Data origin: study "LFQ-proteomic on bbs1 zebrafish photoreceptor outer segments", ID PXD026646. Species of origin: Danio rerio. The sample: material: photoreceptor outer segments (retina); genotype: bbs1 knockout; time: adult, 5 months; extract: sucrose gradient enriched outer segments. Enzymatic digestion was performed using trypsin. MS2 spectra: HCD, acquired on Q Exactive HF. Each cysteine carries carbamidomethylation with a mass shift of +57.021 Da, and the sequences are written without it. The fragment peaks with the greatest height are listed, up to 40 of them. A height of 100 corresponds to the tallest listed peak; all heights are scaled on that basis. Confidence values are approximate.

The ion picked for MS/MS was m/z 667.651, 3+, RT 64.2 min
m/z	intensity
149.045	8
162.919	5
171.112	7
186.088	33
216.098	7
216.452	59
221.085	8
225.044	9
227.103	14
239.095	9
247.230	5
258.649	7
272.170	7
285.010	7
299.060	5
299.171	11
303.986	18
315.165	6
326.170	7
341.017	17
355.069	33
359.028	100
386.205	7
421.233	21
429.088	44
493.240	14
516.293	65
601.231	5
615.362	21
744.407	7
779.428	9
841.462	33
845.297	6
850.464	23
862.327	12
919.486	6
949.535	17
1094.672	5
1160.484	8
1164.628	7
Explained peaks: {"y2": 272.170, "y4": 516.293, "y4++": 258.649, "y5": 615.362, "y6": 744.407, "y7": 841.462, "y7++": 421.233, "b2": 186.088, "b3": 299.171, "b11": 1160.484, "internal PEV": 326.170}
Top candidate: ANIPTM[+15.9949]DTGENPEVPFPR, probability 90%
Modified residues: oxidation on M6; Formula: C86H133N23O30S; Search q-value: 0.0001; Species: Danio rerio; Order not fixed by the main ion series: A1-N2, P4-N11, P15-F16, P17-R18